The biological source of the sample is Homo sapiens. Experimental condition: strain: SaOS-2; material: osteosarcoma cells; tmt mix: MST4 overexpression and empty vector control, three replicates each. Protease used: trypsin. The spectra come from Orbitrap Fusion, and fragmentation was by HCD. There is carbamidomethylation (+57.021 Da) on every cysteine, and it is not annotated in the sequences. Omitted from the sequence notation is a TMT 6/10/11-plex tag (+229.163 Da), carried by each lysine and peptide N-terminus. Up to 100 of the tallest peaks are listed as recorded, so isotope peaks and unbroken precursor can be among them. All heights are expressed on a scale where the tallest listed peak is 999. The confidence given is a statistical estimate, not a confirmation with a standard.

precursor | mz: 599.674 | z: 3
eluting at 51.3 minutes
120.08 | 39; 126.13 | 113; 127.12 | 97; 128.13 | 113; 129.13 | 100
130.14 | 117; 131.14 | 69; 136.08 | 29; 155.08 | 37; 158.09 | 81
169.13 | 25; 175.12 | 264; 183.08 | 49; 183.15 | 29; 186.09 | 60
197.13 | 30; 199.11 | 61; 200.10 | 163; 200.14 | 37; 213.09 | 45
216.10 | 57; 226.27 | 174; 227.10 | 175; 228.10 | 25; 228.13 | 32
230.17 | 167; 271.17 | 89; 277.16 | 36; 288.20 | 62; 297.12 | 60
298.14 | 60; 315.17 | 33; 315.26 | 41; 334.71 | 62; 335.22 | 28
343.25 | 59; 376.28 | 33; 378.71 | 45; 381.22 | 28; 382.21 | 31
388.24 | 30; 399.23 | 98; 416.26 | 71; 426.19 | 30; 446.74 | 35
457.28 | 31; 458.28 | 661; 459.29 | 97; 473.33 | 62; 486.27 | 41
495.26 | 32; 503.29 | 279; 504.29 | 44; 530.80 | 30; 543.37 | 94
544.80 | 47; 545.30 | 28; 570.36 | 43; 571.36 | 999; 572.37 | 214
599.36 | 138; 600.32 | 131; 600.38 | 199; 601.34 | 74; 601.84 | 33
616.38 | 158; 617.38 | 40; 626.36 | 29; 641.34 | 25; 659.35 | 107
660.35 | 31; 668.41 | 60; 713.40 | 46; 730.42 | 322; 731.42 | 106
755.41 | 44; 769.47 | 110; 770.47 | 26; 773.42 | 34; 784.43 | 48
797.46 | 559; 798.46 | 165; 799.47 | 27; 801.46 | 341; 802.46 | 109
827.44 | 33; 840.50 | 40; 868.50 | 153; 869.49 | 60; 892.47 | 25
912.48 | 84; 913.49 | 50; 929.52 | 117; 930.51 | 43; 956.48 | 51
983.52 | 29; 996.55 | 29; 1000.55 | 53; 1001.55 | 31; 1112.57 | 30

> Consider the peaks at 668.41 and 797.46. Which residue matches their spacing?
The spacing of 129.05 matches glutamate (E), whose residue mass is 129.04.

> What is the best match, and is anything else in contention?
- IDLPEAQANLSQLR | 0.99

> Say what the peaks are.
126.13 reporter ion | 127.12 reporter ion | 128.13 reporter ion | 129.13 reporter ion | 130.14 reporter ion | 131.14 reporter ion | 158.09 y1-NH3+ | 175.12 y1+ | 186.09 internal AN | 199.11 internal PE-CO | 200.10 internal AQ | 200.14 internal NL-CO | 216.10 internal SQ | 227.10 internal PE | 228.10 internal PE iso1 | 228.13 internal NL | 230.17 intact tag | 271.17 y2-NH3+ | 288.20 y2+ | 298.14 internal PEA | 315.17 internal NLS | 315.26 a1+ | 343.25 b1+ | 399.23 y3-NH3+ | 416.26 y3+ | 426.19 internal PEAQ | 458.28 b2+ | 459.29 b2+ iso1 | 486.27 y4-NH3+ | 503.29 y4+ | 504.29 y4+ iso1 | 543.37 a3+ | 571.36 b3+ | 572.37 b3+ iso1 | 616.38 y5+ | 617.38 y5+ iso1 | 668.41 b4+ | 713.40 y6-NH3+ | 730.42 y6+ | 731.42 y6+ iso1 | 784.43 y7-NH3+ | 797.46 b5+ | 798.46 b5+ iso1 | 801.46 y7+ | 802.46 y7+ iso1 | 840.50 a6+ | 868.50 b6+ | 912.48 y8-NH3+ | 913.49 y8-NH3+ iso1 | 929.52 y8+ | 930.51 y8+ iso1 | 983.52 y9-NH3+ | 996.55 b7+ | 1000.55 y9+ | 1001.55 y9+ iso1 | 1112.57 y10-NH3+

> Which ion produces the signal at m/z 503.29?
The peak at m/z 503.29 is y4+: the last 4 residues (SQLR), charge 1+.

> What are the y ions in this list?
y1, y2, y3, y4, y5, y6, y7, y8 and y9.

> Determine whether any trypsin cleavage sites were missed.
Count: 0.

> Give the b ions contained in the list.
b1, b2, b3, b4, b5, b6 and b7.